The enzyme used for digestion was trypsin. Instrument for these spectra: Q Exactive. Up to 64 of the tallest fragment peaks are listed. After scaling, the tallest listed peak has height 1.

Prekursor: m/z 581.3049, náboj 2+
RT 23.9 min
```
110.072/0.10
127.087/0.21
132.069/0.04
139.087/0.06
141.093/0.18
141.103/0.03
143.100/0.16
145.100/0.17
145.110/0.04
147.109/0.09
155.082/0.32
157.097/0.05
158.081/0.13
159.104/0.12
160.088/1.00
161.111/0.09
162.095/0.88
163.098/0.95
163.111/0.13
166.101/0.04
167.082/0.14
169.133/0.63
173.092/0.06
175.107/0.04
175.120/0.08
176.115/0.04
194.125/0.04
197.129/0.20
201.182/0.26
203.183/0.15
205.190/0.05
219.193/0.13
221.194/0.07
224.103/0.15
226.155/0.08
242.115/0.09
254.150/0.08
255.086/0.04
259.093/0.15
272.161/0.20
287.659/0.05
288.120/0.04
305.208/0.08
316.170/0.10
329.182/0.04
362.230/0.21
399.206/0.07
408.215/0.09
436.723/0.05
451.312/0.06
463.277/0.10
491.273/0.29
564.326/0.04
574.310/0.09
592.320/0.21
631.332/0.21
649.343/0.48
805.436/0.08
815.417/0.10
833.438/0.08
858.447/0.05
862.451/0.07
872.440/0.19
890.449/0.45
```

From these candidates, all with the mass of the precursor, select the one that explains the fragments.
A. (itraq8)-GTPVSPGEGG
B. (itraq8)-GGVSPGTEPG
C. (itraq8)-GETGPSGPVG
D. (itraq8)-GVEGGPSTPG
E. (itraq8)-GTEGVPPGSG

The answer is C, (itraq8)-GETGPSGPVG.

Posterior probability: 99%
Interpreted peaks:
ion	m/z
b4	649.343
b7	890.449
b2	491.273
b1	362.230
b4-18	631.332
b3	592.320
y3	272.161
b7-18	872.440
internal GPS-18	224.103
a2	463.277
b6-18	815.417
b3-18	574.310
internal GPS	242.115
y3-18	254.150
b6	833.438
a6	805.436
a7	862.451
y2-18	157.097
y4	329.182
a3	564.326
internal ETG	288.120
y2	175.107